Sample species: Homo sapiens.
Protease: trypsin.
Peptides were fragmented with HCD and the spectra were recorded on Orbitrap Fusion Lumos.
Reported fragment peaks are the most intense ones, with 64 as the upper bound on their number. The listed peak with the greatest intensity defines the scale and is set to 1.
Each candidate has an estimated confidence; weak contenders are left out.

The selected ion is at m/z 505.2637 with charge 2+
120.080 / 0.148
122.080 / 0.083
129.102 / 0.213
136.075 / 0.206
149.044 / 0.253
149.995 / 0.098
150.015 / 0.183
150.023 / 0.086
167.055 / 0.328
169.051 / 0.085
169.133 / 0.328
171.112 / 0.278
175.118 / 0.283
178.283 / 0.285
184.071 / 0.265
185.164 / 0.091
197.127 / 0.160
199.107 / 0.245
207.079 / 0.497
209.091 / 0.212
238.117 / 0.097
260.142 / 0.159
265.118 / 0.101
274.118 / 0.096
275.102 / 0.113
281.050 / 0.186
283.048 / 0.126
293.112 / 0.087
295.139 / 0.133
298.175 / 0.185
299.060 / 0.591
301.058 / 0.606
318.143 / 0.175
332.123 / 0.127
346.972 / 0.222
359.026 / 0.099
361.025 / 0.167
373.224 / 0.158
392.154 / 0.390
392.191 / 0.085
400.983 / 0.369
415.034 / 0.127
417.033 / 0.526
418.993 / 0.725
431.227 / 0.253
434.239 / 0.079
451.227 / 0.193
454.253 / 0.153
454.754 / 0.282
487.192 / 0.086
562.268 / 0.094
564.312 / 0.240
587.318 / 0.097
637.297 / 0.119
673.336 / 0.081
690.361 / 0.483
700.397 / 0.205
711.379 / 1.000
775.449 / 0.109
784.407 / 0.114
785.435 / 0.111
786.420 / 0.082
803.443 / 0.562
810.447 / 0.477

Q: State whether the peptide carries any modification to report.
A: No modifications to list.

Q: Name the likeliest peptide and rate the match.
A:
1. MKLPGYLMG	near certain, 98%

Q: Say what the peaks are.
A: 136.075: immonium Y, 207.079: y2, 260.142: b2, 373.224: b3, 431.227: y8-17^2+, 637.297: y6, 673.336: b6-17, 690.361: b6, 775.449: a7, 785.435: b7-18, 786.420: b7-17, 803.443: b7

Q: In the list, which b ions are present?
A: b2, b3, b6 and b7.